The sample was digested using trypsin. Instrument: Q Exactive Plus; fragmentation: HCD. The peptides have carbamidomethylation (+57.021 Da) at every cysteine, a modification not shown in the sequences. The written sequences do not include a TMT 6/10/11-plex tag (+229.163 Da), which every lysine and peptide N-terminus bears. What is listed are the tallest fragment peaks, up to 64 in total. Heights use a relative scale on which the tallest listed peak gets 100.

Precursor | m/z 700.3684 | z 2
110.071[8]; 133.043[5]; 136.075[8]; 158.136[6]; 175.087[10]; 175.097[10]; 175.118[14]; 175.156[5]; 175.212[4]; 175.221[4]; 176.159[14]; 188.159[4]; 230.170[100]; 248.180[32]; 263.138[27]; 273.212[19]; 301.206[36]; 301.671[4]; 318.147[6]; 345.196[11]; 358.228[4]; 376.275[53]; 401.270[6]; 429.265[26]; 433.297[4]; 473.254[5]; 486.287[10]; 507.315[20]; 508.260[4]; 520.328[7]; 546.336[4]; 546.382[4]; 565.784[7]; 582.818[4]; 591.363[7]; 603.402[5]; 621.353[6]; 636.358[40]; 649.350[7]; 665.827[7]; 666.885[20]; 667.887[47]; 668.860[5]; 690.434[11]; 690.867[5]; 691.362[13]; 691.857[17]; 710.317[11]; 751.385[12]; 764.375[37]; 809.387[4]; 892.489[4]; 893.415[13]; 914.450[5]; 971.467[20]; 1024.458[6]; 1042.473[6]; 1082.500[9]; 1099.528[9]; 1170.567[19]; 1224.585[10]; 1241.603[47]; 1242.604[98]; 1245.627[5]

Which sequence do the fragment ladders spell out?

The neutral mass is 1398.722 Da for the 2+ precursor at m/z 700.3684.

y series, read from the C-terminus, starting from water plus a proton (19.018):
y1 376.275: +357.257 = K(+229.16)
y2 507.315: +131.040 = M
y3 636.358: +129.043 = E
y4 751.385: +115.027 = D
y5 914.450: +163.065 = Y
y6 971.467: +57.017 = G
y7 1099.528: +128.061 = Q
Beyond the last y ion, up to the whole peptide (MH+): 300.20 = A with the terminal +229.16

From a start of one proton (1.007), the b ions read from the N-terminal end:
b1 301.206: +300.199 = A with the terminal +229.16
b2 429.265: +128.059 = Q
b3 486.287: +57.022 = G
b4 649.350: +163.063 = Y
b5 764.375: +115.025 = D
b6 893.415: +129.040 = E
b7 1024.458: +131.043 = M
Interval from the last b ion to the full peptide (MH+ less H2O): 357.26 = K(+229.16)

AQGYDEMK, calculated mass 1398.722 Da, is the peptide that was matched.

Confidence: almost certain, 99%
Matched peaks: y1 (376.275), y2 (507.315), y3 (636.358), y4 (751.385), y5 (914.450), y6 (971.467), y7 (1099.528), b1 (301.206), b2 (429.265), b3 (486.287), b4 (649.350), b5 (764.375), b6 (893.415), b7 (1024.458), y7-NH3 (1082.500), a1 (273.212), a2 (401.270), a4 (621.353), p-H2O^2 (691.362), p-NH3^2 (691.857), imm(Y) (136.075), intact tag (230.170)